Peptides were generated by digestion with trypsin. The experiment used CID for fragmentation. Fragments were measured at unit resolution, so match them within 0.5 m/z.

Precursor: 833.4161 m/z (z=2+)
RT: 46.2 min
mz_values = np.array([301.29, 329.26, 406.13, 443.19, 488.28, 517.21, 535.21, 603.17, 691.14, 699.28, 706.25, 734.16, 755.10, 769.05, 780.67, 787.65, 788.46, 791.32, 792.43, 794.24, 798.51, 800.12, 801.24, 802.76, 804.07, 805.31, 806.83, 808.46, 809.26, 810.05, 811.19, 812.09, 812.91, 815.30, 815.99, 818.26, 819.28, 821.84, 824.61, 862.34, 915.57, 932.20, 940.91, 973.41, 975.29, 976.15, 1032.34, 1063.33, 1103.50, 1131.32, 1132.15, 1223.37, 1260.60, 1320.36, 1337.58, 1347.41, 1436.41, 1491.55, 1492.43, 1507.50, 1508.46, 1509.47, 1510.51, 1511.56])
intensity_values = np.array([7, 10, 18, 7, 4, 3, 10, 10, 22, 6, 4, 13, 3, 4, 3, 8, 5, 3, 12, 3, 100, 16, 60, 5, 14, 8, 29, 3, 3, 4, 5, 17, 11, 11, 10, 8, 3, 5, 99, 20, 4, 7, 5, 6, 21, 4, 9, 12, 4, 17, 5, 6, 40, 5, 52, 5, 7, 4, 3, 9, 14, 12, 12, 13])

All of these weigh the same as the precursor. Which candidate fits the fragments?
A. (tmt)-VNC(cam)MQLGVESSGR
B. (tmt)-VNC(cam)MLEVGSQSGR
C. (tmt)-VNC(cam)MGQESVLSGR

Candidate A: (tmt)-VNC(cam)MQLGVESSGR.

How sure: secure, 99%
Fragment assignments: 329.26 [b1], 406.13 [y4], 443.19 [b2], 517.21 [y5-H2O], 535.21 [y5], 603.17 [b3], 691.14 [y7], 706.25 [a4], 734.16 [b4], 804.07 [y8], 824.61 [prec-H2O++], 862.34 [b5], 932.20 [y9], 975.29 [b6], 976.15 [b6 M+1], 1032.34 [b7], 1063.33 [y10], 1103.50 [a8], 1131.32 [b8], 1132.15 [b8 M+1], 1223.37 [y11], 1260.60 [b9], 1320.36 [y12-NH3], 1337.58 [y12], 1347.41 [b10], 1491.55 [b12], 1492.43 [b12 M+1]